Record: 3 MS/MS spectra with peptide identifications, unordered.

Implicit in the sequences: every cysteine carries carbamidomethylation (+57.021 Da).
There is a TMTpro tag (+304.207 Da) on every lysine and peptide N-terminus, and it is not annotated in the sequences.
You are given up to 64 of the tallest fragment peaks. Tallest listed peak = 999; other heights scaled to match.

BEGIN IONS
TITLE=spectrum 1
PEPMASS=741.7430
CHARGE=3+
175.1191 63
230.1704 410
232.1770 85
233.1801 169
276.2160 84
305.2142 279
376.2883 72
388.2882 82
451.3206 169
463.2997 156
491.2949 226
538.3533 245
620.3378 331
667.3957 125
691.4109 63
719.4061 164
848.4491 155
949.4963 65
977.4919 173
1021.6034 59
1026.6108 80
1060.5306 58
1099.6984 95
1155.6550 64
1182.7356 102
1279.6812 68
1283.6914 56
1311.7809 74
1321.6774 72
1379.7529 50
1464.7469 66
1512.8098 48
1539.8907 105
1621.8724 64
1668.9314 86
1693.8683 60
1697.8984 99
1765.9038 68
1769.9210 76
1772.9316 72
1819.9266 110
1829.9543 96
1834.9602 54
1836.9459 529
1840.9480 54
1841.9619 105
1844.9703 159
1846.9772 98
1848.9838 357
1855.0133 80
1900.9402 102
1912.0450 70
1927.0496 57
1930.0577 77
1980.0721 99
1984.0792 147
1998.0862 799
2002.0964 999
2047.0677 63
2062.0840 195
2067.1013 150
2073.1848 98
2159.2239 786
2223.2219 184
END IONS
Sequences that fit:
1. WEVEEM[Oxidation]KESK | 99%
Calculated mass: 2222.2075 Da
Protein's organism: Homo sapiens
Ions assigned: [(305.2142, "cleaved tag"), (451.3206, "y1"), (463.2997, "a1"), (491.2949, "b1"), (538.3533, "y2"), (620.3378, "b2"), (667.3957, "y3"), (691.4109, "a3"), (719.4061, "b3"), (848.4491, "b4"), (949.4963, "a5"), (977.4919, "b5"), (1060.5306, "b6-CH4SO"), (1099.6984, "y4"), (1182.7356, "y5-CH4SO"), (1311.7809, "y6-CH4SO"), (1539.8907, "y8-CH4SO"), (1621.8724, "b8-CH4SO"), (1668.9314, "y9-CH4SO"), (2223.2219, "p")]

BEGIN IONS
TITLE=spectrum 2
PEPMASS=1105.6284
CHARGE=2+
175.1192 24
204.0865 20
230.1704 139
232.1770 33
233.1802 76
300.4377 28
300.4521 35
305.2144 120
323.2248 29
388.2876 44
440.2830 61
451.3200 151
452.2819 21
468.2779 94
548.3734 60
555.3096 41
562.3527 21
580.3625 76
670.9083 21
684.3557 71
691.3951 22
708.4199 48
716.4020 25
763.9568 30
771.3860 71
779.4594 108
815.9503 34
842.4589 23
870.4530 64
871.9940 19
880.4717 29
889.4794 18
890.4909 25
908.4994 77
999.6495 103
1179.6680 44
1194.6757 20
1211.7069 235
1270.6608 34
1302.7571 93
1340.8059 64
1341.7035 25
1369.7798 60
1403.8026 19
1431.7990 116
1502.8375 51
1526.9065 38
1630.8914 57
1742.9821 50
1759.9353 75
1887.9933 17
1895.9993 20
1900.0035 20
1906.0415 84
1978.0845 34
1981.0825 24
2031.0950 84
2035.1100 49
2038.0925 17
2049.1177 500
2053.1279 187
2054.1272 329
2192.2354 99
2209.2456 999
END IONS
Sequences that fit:
1. YSESVKEAQEK | 99%
Calculated mass: 2209.2412 Da
Protein's organism: Homo sapiens
Ions assigned: [(305.2144, "cleaved tag"), (440.2830, "a1"), (451.3200, "y1"), (468.2779, "b1"), (555.3096, "b2"), (562.3527, "y2-H2O"), (580.3625, "y2"), (670.9083, "y6^2+"), (684.3557, "b3"), (691.3951, "y3-NH3"), (708.4199, "y3"), (716.4020, "b7^2+"), (763.9568, "y8^2+"), (771.3860, "b4"), (779.4594, "y4"), (815.9503, "b9^2+"), (842.4589, "a5"), (870.4530, "b5"), (871.9940, "y10^2+"), (880.4717, "b10^2+"), (890.4909, "y5-H2O"), (908.4994, "y5"), (1302.7571, "b6"), (1340.8059, "y6"), (1403.8026, "a7"), (1431.7990, "b7"), (1502.8375, "b8"), (1526.9065, "y8"), (1630.8914, "b9"), (1742.9821, "y10"), (1759.9353, "b10")]

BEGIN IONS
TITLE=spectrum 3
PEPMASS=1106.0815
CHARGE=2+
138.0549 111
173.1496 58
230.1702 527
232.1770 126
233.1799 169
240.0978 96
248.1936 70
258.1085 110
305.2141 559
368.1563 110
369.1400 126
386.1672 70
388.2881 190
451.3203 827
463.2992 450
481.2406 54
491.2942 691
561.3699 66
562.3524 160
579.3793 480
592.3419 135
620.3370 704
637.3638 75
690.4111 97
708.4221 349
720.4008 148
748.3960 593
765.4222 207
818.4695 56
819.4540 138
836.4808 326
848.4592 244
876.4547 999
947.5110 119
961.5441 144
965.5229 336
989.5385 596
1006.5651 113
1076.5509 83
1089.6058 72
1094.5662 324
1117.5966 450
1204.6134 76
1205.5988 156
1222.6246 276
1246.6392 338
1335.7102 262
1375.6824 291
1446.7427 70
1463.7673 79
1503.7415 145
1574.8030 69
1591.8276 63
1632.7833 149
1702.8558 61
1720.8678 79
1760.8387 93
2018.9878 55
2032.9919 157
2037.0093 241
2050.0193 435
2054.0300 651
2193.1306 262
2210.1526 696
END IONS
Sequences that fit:
1. WEQQLQEEQEQK | 99%
Calculated mass: 2210.1465 Da
Protein's organism: Homo sapiens
Ions assigned: [(240.0978, "int. EQ-H2O"), (258.1085, "int. EQ"), (305.2141, "cleaved tag"), (368.1563, "int. EQQ-H2O"), (386.1672, "int. EQQ"), (451.3203, "y1"), (463.2992, "a1"), (491.2942, "b1"), (561.3699, "y2-H2O"), (562.3524, "y2-NH3"), (579.3793, "y2"), (592.3419, "a2"), (620.3370, "b2"), (690.4111, "y3-H2O"), (708.4221, "y3"), (720.4008, "a3"), (748.3960, "b3"), (818.4695, "y4-H2O"), (819.4540, "y4-NH3"), (836.4808, "y4"), (848.4592, "a4"), (876.4547, "b4"), (947.5110, "y5-H2O"), (961.5441, "a5"), (965.5229, "y5"), (989.5385, "b5"), (1076.5509, "y6-H2O"), (1089.6058, "a6"), (1094.5662, "y6"), (1117.5966, "b6"), (1204.6134, "y7-H2O"), (1205.5988, "y7-NH3"), (1222.6246, "y7"), (1246.6392, "b7"), (1335.7102, "y8"), (1375.6824, "b8"), (1446.7427, "y9-NH3"), (1463.7673, "y9"), (1503.7415, "b9"), (1574.8030, "y10-NH3"), (1591.8276, "y10"), (1632.7833, "b10"), (1702.8558, "y11-H2O"), (1720.8678, "y11"), (1760.8387, "b11")]

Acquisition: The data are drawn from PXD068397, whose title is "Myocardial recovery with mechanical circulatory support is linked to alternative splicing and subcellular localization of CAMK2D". The sample derives from Homo sapiens. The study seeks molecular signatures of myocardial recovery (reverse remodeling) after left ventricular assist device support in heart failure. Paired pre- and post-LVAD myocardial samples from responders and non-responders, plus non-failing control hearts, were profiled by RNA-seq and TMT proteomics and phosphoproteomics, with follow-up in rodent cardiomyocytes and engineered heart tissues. Heart tissue reduced/alkylated (TCEP, chloroacetamide), SP3 Lys-C/trypsin digestion, TiO2 then Fe-NTA phosphopeptide enrichment, TMTpro labelling, high-pH reversed-phase fractionation into 12 fractions, nanoLC C18 on Q Exactive HF-X, DDA top15 HCD. The peptides come from proteins digested with trypsin. Instrument: Q Exactive HF-X. Fragments with a clear isotope pattern were recalculated as singly charged ions.